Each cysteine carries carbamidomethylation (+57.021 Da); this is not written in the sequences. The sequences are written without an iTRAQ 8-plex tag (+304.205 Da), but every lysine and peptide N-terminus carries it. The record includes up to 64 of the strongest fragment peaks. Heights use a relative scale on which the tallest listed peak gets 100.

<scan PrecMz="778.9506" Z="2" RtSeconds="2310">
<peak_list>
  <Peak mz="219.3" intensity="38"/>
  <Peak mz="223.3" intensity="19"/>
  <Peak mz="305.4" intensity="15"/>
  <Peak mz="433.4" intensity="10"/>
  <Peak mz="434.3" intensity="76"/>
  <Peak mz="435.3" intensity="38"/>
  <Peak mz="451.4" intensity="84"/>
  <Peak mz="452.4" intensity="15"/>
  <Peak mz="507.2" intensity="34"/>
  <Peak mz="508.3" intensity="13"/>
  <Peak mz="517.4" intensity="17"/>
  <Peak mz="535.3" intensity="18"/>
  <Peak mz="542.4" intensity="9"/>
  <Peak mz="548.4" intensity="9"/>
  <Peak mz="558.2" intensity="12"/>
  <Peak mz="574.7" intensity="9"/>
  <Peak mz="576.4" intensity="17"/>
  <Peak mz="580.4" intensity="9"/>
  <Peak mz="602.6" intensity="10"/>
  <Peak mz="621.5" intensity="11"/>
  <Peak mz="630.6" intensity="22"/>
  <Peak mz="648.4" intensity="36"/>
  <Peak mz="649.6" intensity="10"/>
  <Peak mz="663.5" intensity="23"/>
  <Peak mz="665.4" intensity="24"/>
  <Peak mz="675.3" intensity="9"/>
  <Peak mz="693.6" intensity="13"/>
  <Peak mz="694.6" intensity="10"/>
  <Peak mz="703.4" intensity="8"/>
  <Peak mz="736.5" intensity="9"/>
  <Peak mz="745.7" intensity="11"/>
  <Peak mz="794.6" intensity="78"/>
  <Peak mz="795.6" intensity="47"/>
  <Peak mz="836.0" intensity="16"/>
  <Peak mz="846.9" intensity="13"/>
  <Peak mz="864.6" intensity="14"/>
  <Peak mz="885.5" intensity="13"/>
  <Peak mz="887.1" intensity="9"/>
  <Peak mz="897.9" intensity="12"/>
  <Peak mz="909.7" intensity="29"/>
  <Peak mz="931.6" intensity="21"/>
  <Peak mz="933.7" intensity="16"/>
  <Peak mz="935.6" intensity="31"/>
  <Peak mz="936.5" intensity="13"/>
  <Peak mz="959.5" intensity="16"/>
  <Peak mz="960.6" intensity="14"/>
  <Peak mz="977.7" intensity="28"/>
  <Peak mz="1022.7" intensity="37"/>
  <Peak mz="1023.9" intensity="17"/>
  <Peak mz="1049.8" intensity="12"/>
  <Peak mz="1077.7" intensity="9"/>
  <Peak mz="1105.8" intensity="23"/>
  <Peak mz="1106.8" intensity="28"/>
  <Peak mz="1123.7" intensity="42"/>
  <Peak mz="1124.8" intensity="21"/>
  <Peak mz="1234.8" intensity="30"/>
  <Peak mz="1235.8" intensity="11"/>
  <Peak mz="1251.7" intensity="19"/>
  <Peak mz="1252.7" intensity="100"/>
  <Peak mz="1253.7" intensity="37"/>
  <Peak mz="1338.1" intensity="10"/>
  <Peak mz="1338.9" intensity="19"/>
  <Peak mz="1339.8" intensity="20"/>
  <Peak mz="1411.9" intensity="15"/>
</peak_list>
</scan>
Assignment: ETLDTLEK (prob. 99%)
Modified residues: only the fixed ones | Molecular formula: C54[13C]14H117N15[15N]2O23 | Theoretical neutral mass: 1555.8919 Da | Precursor mass error: -3.3 ppm | Backbone bonds with an ion: 7 of 7 | Precursor neutral mass: 1555.887 Da
What each peak is: y1-H2O at 433.4; b1 at 434.3; y1 at 451.4; y1 13C at 452.4; b2-H2O at 517.4; b2 at 535.3; y2 at 580.4; b3-H2O at 630.6; b3 at 648.4; b3 13C at 649.6; y3 at 693.6; y4 at 794.6; y4 13C at 795.6; b5 at 864.6; y5 at 909.7; b6-H2O at 959.5; b6 at 977.7; y6 at 1022.7; y6 13C at 1023.9; y7 at 1123.7; y7 13C at 1124.8

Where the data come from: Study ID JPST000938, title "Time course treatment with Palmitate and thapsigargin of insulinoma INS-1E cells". Organism: Rattus rattus. Recorded for this sample: material: INS-1E insulinoma cells; strain: INS-1E. Digestion: trypsin. Spectra from LTQ Orbitrap Velos, fragmentation method CID. Fragments were measured at unit resolution, so match them within 0.5 m/z.